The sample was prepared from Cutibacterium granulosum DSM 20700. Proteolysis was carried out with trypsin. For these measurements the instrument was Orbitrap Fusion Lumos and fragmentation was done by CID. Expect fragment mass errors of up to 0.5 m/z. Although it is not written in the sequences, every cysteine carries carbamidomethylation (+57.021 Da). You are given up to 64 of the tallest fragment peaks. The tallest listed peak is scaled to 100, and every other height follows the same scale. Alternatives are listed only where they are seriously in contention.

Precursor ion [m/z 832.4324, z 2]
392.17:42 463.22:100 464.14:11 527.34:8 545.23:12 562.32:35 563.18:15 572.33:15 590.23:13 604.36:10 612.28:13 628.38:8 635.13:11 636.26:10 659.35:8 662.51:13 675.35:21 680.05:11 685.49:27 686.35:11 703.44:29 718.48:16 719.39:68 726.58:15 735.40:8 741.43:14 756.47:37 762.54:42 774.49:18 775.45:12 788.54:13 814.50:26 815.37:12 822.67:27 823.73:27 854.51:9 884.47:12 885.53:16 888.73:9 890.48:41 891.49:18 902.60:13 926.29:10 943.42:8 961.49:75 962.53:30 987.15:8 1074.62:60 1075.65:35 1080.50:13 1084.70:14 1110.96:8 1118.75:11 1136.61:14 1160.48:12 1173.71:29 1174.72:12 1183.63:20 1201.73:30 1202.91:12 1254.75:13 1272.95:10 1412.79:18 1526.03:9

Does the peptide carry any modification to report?
No, none.

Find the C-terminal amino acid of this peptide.
R, that is, arginine.

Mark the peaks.
m/z 392.17: y3+ +GCR
m/z 463.22: y4+ +A
m/z 562.32: y5+ +V
m/z 675.35: y6+ +L
m/z 762.54: y7+ +S
m/z 890.48: y8+ +Q
m/z 961.49: y9+ +A
m/z 1074.62: y10+ +L
m/z 1173.71: y11+ +V
m/z 680.05: y13++ +GQ
m/z 590.23: b6+
m/z 703.44: b7+ +L
m/z 774.49: b8+ +A
m/z 902.60: b9+ +Q
m/z 1201.73: b12+ +SLV
m/z 572.33: b6-H2O+
m/z 685.49: b7-H2O+
m/z 756.47: b8-H2O+
m/z 884.47: b9-H2O+
m/z 885.53: b9-NH3+
m/z 1084.70: b11-H2O+
m/z 1183.63: b12-H2O+
m/z 1254.75: b13-H2O+
m/z 823.73: precursor-H2O++
m/z 464.14: y4+ isotope
m/z 563.18: y5+ isotope
m/z 891.49: y8+ isotope
m/z 962.53: y9+ isotope
m/z 1075.65: y10+ isotope
m/z 1174.72: y11+ isotope
m/z 1202.91: b12+ isotope

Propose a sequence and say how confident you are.
TFGGQVLAQSLVAGCR [high]